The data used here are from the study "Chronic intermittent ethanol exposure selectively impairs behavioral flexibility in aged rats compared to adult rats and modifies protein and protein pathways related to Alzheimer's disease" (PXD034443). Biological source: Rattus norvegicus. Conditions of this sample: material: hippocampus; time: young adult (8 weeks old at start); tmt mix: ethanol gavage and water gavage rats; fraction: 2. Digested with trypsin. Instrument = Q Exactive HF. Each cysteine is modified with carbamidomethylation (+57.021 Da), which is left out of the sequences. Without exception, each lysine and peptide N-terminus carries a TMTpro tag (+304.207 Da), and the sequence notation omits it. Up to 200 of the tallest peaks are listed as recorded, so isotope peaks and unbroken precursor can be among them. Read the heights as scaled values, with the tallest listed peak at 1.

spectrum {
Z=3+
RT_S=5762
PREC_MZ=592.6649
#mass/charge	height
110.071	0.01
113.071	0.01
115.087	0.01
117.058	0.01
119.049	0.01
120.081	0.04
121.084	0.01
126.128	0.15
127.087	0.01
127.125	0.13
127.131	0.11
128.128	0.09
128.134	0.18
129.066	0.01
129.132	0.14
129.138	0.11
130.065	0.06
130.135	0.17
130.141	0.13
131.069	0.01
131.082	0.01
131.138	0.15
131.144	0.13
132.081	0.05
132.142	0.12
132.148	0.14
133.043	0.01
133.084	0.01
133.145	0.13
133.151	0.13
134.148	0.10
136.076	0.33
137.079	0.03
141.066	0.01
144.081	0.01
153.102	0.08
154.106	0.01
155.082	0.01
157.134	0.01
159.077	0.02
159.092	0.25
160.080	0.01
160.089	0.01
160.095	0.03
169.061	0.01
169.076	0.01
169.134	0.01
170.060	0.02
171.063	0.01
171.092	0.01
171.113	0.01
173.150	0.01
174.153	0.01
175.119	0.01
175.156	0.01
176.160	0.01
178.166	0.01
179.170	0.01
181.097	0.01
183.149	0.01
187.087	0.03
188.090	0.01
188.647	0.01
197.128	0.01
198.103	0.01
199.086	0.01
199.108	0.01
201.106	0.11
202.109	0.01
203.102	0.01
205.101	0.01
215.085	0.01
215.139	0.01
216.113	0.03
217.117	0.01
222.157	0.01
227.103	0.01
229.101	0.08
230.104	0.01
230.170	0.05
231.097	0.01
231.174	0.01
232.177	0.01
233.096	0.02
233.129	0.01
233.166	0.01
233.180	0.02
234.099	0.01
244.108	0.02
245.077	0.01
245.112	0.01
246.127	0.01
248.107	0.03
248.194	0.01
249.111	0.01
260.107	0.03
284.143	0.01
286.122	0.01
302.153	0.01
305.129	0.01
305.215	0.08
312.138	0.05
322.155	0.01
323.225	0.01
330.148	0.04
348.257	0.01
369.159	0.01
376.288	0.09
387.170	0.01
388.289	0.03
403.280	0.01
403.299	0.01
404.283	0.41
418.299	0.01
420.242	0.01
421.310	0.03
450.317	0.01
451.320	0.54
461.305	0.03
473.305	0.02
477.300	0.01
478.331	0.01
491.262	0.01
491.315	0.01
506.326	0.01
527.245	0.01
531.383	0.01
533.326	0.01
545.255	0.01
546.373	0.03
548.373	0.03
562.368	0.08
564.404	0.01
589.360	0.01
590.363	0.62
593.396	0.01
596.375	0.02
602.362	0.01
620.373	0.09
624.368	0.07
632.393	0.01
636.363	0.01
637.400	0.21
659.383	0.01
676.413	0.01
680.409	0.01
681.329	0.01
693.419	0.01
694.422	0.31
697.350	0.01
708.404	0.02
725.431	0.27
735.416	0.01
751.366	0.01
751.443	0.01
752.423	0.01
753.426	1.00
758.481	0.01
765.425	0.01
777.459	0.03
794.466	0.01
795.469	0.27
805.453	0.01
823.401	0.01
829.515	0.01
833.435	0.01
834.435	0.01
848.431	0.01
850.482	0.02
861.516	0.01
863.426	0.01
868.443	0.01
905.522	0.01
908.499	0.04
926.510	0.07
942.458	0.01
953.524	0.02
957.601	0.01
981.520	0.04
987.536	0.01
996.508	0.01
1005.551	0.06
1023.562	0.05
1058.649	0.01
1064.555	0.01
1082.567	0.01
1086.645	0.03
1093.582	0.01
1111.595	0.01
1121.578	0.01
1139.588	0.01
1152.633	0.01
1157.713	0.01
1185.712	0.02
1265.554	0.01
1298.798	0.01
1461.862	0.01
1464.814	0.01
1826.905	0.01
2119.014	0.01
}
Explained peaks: y1 (451.320), y2 (637.400), y3 (694.422), y4 (795.469), y5 (926.510), y6 (1023.562), b1 (404.283), b2 (590.363), b3 (753.426), b4 (850.482), b5 (981.520), b6 (1082.567), b7 (1139.588), y2-NH3 (620.373), y3-H2O (676.413), y4-H2O (777.459), y5-H2O (908.499), y6-H2O (1005.551), b3-H2O (735.416), b6-H2O (1064.555), b7-H2O (1121.578), a1 (376.288), a2 (562.368), a3 (725.431), a5 (953.524), a7 (1111.595), int TG-CO (131.082), int TG-H2O (141.066), int TG (159.077), int PM-CO (201.106), int MT-CO (205.101), int MT-H2O (215.085), int GW-CO (216.113), int PM (229.101), int MT (233.096), int GW (244.108), int PMT-H2O (312.138), int PMT (330.148), int PMTG (387.170), Y immonium (136.076), W immonium (159.092), cleaved tag (305.215), reporter ion (126.128), reporter ion (127.125), reporter ion (127.131), reporter ion (128.128), reporter ion (128.134), reporter ion (129.132), reporter ion (129.138), reporter ion (130.135), reporter ion (130.141), reporter ion (131.138), reporter ion (131.144), reporter ion (132.142), reporter ion (132.148), reporter ion (133.145), reporter ion (133.151), reporter ion (134.148), Y immonium 13C (137.079), int TG 13C (160.080), W immonium 13C (160.095), int PM-CO 13C (202.109), int GW-CO 13C (217.117), int PM 13C (230.104), int GW 13C (245.112)
Proposed sequence: VWYPMTGWK
Probability: 99%
Mods: only the fixed ones | Chemical formula: C74[13C]14H128N14[15N]4O18S | Matched intensity: 85% | Bonds covered: 8 of 8 | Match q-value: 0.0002 | Measured neutral mass: 1774.973 Da